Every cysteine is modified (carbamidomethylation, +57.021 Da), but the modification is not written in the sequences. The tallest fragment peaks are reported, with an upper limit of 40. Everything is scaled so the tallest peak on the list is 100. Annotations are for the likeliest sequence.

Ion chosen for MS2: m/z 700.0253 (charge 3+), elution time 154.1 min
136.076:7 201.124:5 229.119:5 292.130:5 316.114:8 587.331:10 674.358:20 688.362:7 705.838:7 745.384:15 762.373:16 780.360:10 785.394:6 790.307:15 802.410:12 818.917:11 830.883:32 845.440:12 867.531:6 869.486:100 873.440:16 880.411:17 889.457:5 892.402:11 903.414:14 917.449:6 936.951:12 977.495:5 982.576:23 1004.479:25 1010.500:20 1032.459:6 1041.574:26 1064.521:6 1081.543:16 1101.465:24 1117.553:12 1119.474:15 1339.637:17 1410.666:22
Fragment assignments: 136.076 is imm(Y) | 292.130 is b2 | 674.358 is y6 | 705.838 is y13^2 | 745.384 is y7 | 762.373 is y14^2 | 818.917 is y15^2 | 873.440 is y8 | 889.457 is b17-NH3^2 | 1010.500 is y9 | 1064.521 is y10-NH3 | 1081.543 is y10 | 1339.637 is y12 | 1410.666 is y13
Possible identities:
1) YQAVLLAEEAHQAAVEAER (99%)
Molecular formula: C91H144N26O31
Calculated monoisotopic mass: 2097.0491 Da
Measured neutral mass: 2097.054 Da

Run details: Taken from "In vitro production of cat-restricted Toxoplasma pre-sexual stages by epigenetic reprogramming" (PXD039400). Species in the dataset: Homo sapiens and Toxoplasma gondii RH. Sample conditions: strain: RH AP2XII-1 mAID / AP2XI-2 mAID; material: infected human foreskin fibroblast cells; genotype: AP2XII-1 and AP2XI-2 conditional double knockdown (auxin-inducible degron); treatment: indole-3-acetic acid (AP2 depletion); time: 48 h; medium: DMEM with 10% fetal bovine serum. Digest: trypsin. Acquired on Q Exactive HF.